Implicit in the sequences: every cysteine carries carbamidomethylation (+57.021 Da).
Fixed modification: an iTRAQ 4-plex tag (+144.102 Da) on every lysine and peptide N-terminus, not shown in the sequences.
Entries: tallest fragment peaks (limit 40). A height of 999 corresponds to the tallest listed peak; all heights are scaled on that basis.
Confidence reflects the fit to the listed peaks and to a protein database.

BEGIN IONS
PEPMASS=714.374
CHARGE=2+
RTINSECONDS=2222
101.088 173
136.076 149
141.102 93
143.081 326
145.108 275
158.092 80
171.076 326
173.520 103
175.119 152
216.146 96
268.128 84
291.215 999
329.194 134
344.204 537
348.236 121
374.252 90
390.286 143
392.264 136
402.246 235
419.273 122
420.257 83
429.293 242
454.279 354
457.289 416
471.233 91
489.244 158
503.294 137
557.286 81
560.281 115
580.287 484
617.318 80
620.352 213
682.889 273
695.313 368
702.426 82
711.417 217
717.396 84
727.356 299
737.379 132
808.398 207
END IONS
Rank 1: AQLYIDCEK
Posterior probability: 0.99
Not ruled out: none
Mods: only the fixed ones; Calculated mass: 1426.7370 Da; Share of listed intensity explained: 51%; Backbone bonds with an ion: 8 of 8; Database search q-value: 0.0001
Fragment annotation:
ion	m/z
imm Y	136.076
intact tag	145.108
b1	216.146
y1	291.215
b2	344.204
y2-H2O	402.246
y2	420.257
a3	429.293
b3	457.289
y3	580.287
b4	620.352
y4	695.313
y5	808.398

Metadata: The sample was prepared from Homo sapiens. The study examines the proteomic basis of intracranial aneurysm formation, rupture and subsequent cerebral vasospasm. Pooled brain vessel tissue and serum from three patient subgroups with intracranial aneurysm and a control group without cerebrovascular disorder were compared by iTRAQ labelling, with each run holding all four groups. Recorded for this sample: material: brain vessel tissue; groups in itraq mix: control and three intracranial aneurysm subgroups (pooled). The digestion used trypsin. The spectra come from LTQ Orbitrap, and fragmentation was by HCD.